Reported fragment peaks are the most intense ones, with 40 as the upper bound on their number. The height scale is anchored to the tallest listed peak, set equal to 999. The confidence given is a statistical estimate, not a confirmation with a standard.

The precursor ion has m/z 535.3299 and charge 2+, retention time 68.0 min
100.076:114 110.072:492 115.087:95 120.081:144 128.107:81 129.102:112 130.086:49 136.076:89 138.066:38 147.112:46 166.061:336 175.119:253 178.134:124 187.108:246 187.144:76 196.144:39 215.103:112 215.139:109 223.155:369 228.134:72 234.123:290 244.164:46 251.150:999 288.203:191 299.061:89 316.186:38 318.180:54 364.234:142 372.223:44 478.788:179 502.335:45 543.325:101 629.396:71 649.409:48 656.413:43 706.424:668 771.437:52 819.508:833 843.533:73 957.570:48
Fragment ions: 110.07 imm(H) | 120.08 imm(F) | 175.12 y1 | 187.14 internal-LT-CO | 215.14 internal-LT | 223.16 a2 | 251.15 b2 | 288.20 y2 | 318.18 internal-LGF | 364.23 b3 | 372.22 y3-NH3 | 478.79 y8²⁺ | 502.34 y4 | 649.41 y5 | 706.42 y6 | 819.51 y7
Proposed peptide: LHLGFLTIR
Confidence: 0.99
PTMs: none; Intensity explained: 66%; Bonds covered: 7 of 8; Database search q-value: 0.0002; Protein match: Putative RNA-binding protein Alsin2 (Alsin2, Q9VVI1); Taxon: Drosophila melanogaster

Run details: Organism(s): Drosophila melanogaster. Digestion of the proteins employed trypsin. Acquisition: HCD on Q Exactive.